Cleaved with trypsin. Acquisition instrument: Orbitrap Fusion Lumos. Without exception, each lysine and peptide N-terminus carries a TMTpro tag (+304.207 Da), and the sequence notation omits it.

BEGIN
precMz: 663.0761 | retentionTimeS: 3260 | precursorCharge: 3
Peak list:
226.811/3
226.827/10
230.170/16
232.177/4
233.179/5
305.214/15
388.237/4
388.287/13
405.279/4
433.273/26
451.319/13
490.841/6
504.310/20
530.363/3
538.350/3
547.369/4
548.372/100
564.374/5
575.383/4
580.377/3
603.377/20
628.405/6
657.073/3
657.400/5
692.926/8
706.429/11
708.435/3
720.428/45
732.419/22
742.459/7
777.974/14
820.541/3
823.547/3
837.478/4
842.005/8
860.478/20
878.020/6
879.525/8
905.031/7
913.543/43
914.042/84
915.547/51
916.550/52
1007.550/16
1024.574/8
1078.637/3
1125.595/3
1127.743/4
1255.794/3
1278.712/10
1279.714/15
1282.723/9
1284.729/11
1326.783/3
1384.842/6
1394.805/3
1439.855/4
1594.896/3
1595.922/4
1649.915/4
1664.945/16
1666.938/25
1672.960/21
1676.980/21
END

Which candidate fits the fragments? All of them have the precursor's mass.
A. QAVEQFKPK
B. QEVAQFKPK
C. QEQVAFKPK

A

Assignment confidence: 99%
Labelled peaks:
- 305.214: whole tag
- 405.279: a(1)
- 433.273: b(1)
- 451.319: y(1)
- 490.841: y(3)^2+
- 504.310: b(2)
- 530.363: y(2)-18
- 548.372: y(2)
- 564.374: y(4)^2+
- 575.383: a(3)
- 580.377: int(FK)
- 603.377: b(3)
- 628.405: y(5)^2+
- 657.073: prec-18^3+
- 657.400: prec-17^3+
- 692.926: y(6)^2+
- 708.435: int(QFK)
- 720.428: b(7)^2+
- 732.419: b(4)
- 742.459: y(7)^2+
- 777.974: y(8)^2+
- 837.478: int(EQFK)
- 860.478: b(5)
- 1007.550: b(6)
- 1127.743: y(4)
- 1255.794: y(5)
- 1384.842: y(6)
- 1439.855: b(7)